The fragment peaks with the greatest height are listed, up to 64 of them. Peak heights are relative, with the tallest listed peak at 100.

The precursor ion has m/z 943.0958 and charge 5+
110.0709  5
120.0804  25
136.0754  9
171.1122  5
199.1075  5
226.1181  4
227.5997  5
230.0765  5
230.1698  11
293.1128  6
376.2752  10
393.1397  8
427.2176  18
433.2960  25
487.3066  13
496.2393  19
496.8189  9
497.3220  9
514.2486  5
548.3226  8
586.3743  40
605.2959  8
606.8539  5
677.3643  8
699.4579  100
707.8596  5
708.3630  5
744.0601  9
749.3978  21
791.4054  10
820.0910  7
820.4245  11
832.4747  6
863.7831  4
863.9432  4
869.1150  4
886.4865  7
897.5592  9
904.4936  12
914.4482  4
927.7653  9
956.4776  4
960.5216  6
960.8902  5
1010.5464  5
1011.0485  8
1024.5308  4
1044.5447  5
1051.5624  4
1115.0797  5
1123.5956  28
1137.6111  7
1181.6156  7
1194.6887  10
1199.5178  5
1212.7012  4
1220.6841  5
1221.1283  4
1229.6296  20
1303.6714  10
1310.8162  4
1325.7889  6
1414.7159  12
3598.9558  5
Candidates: {"[+229.1629]-GTVVIPTLDSLLFDNYEFPDPETFK[+229.1629]PEHFLNEN[+0.9840]GK[+229.1629]": "99%"}
Mass error: +1.5 ppm | Cleavages seen: 19 of 34 | From protein: Cytochrome P450 2E1 (Cyp2e1, Q05421) | Observed mass: 4710.443 Da | Stretches of unproven order: G1-V3, P6-T7, L8-S10, L12-E17, P19-D20, P21-E22, T23-F24, P26-H28
Assigned peaks:
110.0709 immonium H
120.0804 immonium F
136.0754 immonium Y
171.1122 PT-CO internal
199.1075 PT internal
230.0765 DN internal
230.1698 tag ion
293.1128 YE internal
376.2752 y(1)
393.1397 DNY internal
427.2176 PTLD internal
433.2960 y(2)
487.3066 b(3)
514.2486 PTLDS internal
548.3226 y(3)
586.3743 b(4)
677.3643 y(4)
699.4579 b(5)
707.8596 y(10)(2+)
708.3630 y(10)(2+) 13C
749.3978 y(15)(3+)
791.4054 y(5)
820.0910 y(17)(3+)
820.4245 y(17)(3+) 13C
832.4747 PETFK[+229.1629] internal
869.1150 y(18)(3+)
886.4865 y(11)(2+)
897.5592 b(7)
904.4936 y(6)
1010.5464 y(13)(2+)
1011.0485 y(13)(2+) 13C
1051.5624 y(7)
1115.0797 y(15)-NH3(2+)
1123.5956 y(15)(2+)
1194.6887 b(10)-H2O
1212.7012 b(10)
1221.1283 y(17)-NH3(2+)
1229.6296 y(17)(2+)
1325.7889 b(11)
1414.7159 y(10)

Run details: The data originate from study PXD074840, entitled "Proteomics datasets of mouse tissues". The sample was prepared from Mus musculus. Sample conditions: strain: C57BL/6N; sex: male and female mixed in TMT set. Proteolysis was carried out with trypsin. Fragmentation: HCD; instrument: Orbitrap Exploris 240.